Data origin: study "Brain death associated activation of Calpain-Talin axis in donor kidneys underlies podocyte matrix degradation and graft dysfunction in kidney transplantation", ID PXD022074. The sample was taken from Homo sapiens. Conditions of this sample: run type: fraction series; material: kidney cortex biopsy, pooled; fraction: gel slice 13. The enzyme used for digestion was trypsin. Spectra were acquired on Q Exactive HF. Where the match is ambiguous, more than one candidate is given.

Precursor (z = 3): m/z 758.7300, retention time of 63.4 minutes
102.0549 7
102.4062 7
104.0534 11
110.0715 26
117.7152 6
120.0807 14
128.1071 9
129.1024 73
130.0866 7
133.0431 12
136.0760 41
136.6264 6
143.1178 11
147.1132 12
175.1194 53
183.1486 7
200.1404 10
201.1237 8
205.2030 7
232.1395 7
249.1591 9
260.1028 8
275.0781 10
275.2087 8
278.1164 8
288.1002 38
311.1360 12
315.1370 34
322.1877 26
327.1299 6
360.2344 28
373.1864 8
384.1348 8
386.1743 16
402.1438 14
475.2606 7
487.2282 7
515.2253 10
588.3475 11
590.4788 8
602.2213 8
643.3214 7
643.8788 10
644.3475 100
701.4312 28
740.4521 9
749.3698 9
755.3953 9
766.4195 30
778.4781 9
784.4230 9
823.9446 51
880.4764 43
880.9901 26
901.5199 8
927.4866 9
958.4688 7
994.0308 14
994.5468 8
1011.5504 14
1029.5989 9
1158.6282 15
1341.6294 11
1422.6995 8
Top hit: [Formyl]-VC[Carbamidomethyl]NLIDSGTKEGASILLDGRK, probability 75%
Measured neutral mass: 2273.168 Da
Peak annotations: imm(E) = 102.0549, y1-H2O = 129.1024, y1-NH3 = 130.0866, imm(C(cam)) = 133.0431, y1 = 147.1132, a2 = 260.1028, b2 = 288.1002, y3 = 360.2344, b3-H2O = 384.1348, b3 = 402.1438, y4 = 475.2606, a4 = 487.2282, b4 = 515.2253, y5 = 588.3475, y12++ = 643.8788, y6 = 701.4312, y15++ = 766.4195, y16++ = 823.9446, y17++ = 880.4764, y19++ = 994.0308, y10 = 1029.5989, y11 = 1158.6282